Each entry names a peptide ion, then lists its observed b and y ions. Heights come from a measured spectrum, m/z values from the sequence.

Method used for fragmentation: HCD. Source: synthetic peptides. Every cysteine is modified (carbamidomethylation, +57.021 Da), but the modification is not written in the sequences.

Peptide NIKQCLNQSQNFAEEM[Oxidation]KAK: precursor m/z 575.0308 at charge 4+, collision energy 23
147.1128 : 6 (y1)
218.1499 : 2 (y2)
322.6629 : 11 (b5++)
356.2292 : 9 (b3)
379.2049 : 16 (b6++)
436.2263 : 18 (b7++)
476.2259 : 5 (y12+++)
484.2878 : 7 (b4)
500.2556 : 16 (b8++)
514.2402 : 9 (y13+++)
542.2606 : 9 (y9++)
543.7717 : 6 (b9++)
551.9349 : 3 (y14+++)
605.2784 : 3 (y15+++)
606.2899 : 23 (y10++)
622.3229 : 4 (y5)
644.3185 : 46 (b5)
647.9646 : 7 (y16+++)
649.8059 : 91 (y11++)
713.8352 : 60 (y12++)
717.6701 : 4 (b18+++)
728.3576 : 5 (y18+++)
751.3655 : 8 (y6)
757.4025 : 17 (b6)
770.8566 : 100 (y13++)
822.4026 : 7 (y7)
827.3987 : 5 (y14++)
871.4454 : 7 (b7)

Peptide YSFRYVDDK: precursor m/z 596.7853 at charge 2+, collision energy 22
147.1128 : 15 (y1)
251.1026 : 2 (b2)
262.1397 : 100 (y2)
377.1667 : 5 (y3)
471.7376 : 2 (y7++)
515.2536 : 3 (y8++)
523.7325 : 1 (b8++)
554.2722 : 2 (b4)
816.4039 : 3 (b6)
931.4308 : 45 (b7)
1046.4578 : 9 (b8)

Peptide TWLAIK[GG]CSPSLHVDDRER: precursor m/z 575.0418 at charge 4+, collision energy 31
175.1190 : 9 (y1)
230.6350 : 5 (y3++)
288.1343 : 64 (b2)
395.1961 : 1 (y6++)
401.2183 : 12 (b3)
408.5424 : 7 (y10+++)
460.2627 : 7 (y3)
463.7256 : 5 (y7++)
472.2554 : 9 (b4)
520.2676 : 4 (y8++)
563.7836 : 10 (y9++)
571.6093 : 43 (y13+++)
585.3395 : 2 (b5)
609.3040 : 56 (y14+++)
612.3100 : 62 (y10++)
613.3016 : 14 (b15+++)
632.9830 : 40 (y15+++)
655.8260 : 48 (y11++)
670.6777 : 41 (y16+++)
690.3165 : 4 (y5)
708.3495 : 2 (b17+++)
735.8413 : 100 (y12++)
789.3849 : 3 (y6)
856.9103 : 52 (y13++)
913.4523 : 20 (y14++)
948.9709 : 9 (y15++)
1005.5129 : 2 (y16++)

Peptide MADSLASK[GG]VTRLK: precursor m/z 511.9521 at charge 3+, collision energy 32
147.1128 : 36 (y1)
203.0849 : 16 (b2)
260.1969 : 11 (y2)
318.1118 : 4 (b3)
416.2980 : 8 (y3)
429.7796 : 3 (y6++)
473.2956 : 13 (y7++)
508.8142 : 23 (y8++)
517.3456 : 20 (y4)
565.3562 : 17 (y9++)
608.8723 : 33 (y10++)
616.4141 : 19 (y5)
666.3857 : 74 (y11++)
694.3718 : 4 (b12++)
701.9042 : 100 (y12++)
858.5519 : 9 (y6)
945.5840 : 25 (y7)
1016.6211 : 21 (y8)
1129.7052 : 2 (y9)

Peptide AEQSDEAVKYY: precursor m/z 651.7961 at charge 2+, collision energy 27
182.0812 : 34 (y1)
201.0870 : 58 (b2)
329.1456 : 26 (b3)
345.1445 : 63 (y2)
416.1776 : 9 (b4)
473.2395 : 100 (y3)
479.7274 : 2 (b9++)
531.2045 : 13 (b5)
551.7562 : 19 (y9++)
572.3079 : 21 (y4)
616.2775 : 2 (y10++)
643.3450 : 17 (y5)
660.2471 : 8 (b6)
731.2842 : 20 (b7)
772.3876 : 12 (y6)
830.3527 : 25 (b8)
887.4146 : 17 (y7)
958.4476 : 6 (b9)
974.4465 : 39 (y8)
1102.5051 : 20 (y9)
1121.5110 : 13 (b10)

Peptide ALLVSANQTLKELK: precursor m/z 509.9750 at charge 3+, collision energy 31
147.1128 : 31 (y1)
185.1284 : 100 (b2)
260.1969 : 22 (y2)
298.2125 : 35 (b3)
389.2395 : 20 (y3)
397.2809 : 4 (b4)
487.2875 : 14 (y8++)
522.8060 : 17 (y9++)
566.3220 : 58 (y10++)
615.8563 : 41 (y11++)
672.3983 : 31 (y12++)
973.5677 : 35 (y8)
1044.6047 : 24 (y9)
1131.6368 : 88 (y10)
1230.7052 : 6 (y11)

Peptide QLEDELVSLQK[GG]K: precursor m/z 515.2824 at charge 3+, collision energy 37
147.1128 : 8 (y1)
242.1499 : 19 (b2)
315.7003 : 4 (y4++)
359.2163 : 2 (y5++)
371.1925 : 18 (b3)
389.2507 : 69 (y2)
408.7505 : 2 (y6++)
486.2195 : 15 (b4)
517.3093 : 31 (y3)
615.2620 : 33 (b5)
630.3933 : 28 (y4)
717.4254 : 100 (y5)
728.3461 : 11 (b6)
816.4938 : 19 (y6)
929.5778 : 2 (y7)

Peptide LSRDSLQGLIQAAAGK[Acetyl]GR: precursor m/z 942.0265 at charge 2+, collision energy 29
175.1190 : 21 (y1)
357.2245 : 16 (b3)
459.2674 : 14 (y4)
472.2514 : 100 (b4)
530.3045 : 17 (y5)
601.3416 : 34 (y6)
672.3675 : 58 (b6)
800.4261 : 82 (b7)
841.9684 : 19 (y16++)
885.4845 : 15 (y17++)
913.5214 : 54 (y9)
970.5316 : 13 (b9)
1083.6270 : 90 (y11)
1211.6743 : 68 (b11)
1353.7485 : 34 (b13)
1411.8016 : 66 (y14)
1526.8285 : 12 (y15)